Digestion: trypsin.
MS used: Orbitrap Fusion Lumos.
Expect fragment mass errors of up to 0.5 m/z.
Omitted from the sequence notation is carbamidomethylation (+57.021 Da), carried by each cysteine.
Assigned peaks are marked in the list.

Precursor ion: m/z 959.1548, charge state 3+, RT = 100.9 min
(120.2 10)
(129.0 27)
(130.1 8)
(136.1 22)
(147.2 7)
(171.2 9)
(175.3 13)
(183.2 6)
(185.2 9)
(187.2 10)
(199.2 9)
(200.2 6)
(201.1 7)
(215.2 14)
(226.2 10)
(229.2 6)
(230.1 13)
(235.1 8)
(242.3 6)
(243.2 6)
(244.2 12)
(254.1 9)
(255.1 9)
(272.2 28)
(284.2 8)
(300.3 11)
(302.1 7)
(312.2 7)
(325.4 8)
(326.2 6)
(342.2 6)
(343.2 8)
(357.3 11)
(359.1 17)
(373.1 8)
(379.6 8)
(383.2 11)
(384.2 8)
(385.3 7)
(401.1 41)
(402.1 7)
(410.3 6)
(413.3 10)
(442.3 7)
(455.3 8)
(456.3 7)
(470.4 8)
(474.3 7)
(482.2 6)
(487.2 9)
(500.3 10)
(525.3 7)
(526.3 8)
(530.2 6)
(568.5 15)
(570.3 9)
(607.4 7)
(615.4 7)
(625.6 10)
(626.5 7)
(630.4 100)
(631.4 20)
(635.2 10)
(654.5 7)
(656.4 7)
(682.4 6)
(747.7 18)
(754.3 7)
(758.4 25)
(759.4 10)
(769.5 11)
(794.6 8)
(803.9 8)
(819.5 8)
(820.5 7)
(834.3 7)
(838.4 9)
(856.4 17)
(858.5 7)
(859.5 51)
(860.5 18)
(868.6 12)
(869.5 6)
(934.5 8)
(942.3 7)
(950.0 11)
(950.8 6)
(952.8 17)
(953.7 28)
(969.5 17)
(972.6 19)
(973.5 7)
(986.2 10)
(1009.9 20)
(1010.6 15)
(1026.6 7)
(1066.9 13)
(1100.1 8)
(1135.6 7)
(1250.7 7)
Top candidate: no reliable match